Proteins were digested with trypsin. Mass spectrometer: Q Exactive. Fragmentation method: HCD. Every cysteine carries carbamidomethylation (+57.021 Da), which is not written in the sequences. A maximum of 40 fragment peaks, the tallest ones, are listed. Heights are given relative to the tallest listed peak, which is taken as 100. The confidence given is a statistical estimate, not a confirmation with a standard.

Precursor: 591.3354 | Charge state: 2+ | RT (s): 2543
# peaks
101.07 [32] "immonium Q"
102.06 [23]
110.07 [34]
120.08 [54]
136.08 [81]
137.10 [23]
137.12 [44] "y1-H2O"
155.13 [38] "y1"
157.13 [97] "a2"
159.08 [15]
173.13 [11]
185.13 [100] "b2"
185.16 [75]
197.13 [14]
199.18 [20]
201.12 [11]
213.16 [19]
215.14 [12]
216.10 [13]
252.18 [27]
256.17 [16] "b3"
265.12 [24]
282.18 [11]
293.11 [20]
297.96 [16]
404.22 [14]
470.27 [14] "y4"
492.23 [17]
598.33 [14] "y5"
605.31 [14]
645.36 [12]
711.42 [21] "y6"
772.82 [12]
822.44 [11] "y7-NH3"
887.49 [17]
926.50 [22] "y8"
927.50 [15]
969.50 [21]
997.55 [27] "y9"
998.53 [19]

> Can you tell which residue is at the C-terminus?
Lysine (K)

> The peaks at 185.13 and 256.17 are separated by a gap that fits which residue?
The peaks are 71.04 apart, matching alanine (A) with residue mass 71.04.

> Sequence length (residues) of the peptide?
Residues: 11.

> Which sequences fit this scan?
ALASQLQDSLK(+8.01)
P(correct): 99%
Other contenders: nothing close

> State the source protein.
Vinculin (VCL, P18206, Homo sapiens), residues 571 to 581.

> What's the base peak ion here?
It is b2 at m/z 185.13: the first 2 residues (AL), charge 1+.